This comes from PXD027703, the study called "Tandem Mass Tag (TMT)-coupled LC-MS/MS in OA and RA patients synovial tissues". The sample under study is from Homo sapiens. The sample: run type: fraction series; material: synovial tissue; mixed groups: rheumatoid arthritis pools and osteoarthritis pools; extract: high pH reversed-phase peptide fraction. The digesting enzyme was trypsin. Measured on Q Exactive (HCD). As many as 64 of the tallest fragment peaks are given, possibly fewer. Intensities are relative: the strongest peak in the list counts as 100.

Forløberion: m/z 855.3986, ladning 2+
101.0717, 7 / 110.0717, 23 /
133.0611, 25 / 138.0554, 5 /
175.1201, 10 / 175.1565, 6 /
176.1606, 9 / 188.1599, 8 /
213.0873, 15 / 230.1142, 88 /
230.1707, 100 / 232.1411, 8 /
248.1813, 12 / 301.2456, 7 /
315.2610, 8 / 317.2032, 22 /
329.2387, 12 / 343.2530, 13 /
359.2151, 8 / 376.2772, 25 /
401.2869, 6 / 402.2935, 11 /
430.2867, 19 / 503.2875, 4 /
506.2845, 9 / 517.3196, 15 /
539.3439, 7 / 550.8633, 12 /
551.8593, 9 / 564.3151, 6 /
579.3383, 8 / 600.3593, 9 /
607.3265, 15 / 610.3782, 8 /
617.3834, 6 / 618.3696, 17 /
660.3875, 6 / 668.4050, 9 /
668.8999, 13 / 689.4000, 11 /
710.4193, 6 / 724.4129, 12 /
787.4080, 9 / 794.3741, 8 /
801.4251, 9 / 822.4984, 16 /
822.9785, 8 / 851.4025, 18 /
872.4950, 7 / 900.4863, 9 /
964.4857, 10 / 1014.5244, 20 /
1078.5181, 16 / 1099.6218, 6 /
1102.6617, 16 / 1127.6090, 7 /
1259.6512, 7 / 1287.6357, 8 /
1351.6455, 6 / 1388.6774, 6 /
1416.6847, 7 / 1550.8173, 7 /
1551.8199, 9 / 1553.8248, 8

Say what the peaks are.
133.0611 y1; 230.1142 y2; 343.2530 b1; 503.2875 b2; 794.3741 b5; 851.4025 b6; 964.4857 b7; 1078.5181 b8; 1351.6455 b10; 213.0873 y2-NH3; 900.4863 b7-CH4SO; 1014.5244 b8-CH4SO; 1127.6090 b9-CH4SO; 1287.6357 b10-CH4SO; 1416.6847 b11-CH4SO; 315.2610 a1; 230.1707 intact tag

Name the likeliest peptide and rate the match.
(tmt)-LC(cam)M(ox)GSGLNLC(cam)EPN (99%)

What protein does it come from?
Serotransferrin (TF, P02787), residues 516 to 528.